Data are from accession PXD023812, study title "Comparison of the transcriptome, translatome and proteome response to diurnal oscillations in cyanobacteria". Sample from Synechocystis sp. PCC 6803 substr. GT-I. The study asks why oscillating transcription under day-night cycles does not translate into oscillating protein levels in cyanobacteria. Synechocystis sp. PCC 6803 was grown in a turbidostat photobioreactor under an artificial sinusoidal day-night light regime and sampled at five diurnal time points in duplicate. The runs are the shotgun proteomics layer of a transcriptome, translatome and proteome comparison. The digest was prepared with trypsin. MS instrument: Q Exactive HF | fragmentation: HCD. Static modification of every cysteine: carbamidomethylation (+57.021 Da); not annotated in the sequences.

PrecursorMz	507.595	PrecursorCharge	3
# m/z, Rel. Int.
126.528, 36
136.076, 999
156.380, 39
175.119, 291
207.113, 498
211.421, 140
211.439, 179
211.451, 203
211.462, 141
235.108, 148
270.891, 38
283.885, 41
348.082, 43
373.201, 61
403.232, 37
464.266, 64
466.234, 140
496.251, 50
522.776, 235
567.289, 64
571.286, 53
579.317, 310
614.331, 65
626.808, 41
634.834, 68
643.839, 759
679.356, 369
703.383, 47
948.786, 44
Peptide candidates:
* YAEILADRGELDR (confidence 99%)
Protein match: Tryptophan--tRNA ligase (trpS, P73655)
Protein's organism: Synechocystis sp.
Stretches of unproven order: A6-D7, R8-E10, L11-D12
What each peak is:
| m/z | ion |
|---|---|
| 136.08 | imm Y |
| 643.84 | y11++ |
| 207.11 | a2 |
| 679.36 | y12++ |
| 579.32 | y10++ |
| 175.12 | y1 |
| 522.78 | y9++ |
| 235.11 | b2 |
| 466.23 | y8++ |
| 634.83 | y11-H2O++ |
| 373.20 | y6++ |
| 571.29 | y5-H2O |
| 403.23 | y3 |